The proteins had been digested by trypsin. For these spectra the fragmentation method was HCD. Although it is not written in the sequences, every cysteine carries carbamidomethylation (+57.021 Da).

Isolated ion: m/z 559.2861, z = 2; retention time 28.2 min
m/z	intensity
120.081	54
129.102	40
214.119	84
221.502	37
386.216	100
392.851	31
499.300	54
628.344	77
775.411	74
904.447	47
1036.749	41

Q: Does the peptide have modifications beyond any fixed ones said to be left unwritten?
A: No, none.

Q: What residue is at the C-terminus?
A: That is arginine (R).

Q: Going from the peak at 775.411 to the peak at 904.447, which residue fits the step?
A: gap=129.036; residue=glutamate (E); residue mass=129.043

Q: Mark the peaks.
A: {"y4+": 386.216, "y5+": 499.300, "y6+": 628.344, "y7+": 775.411, "y8+": 904.447, "b2+": 214.119, "imm F": 120.081}

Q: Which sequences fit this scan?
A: VNEFEIPGGR [high]

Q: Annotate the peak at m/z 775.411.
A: At m/z 775.411 the ion is y7+, which denotes the last 7 residues (FEIPGGR), charge 1+.

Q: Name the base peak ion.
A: For m/z 386.216, the assignment is y4+: the last 4 residues (PGGR), charge 1+.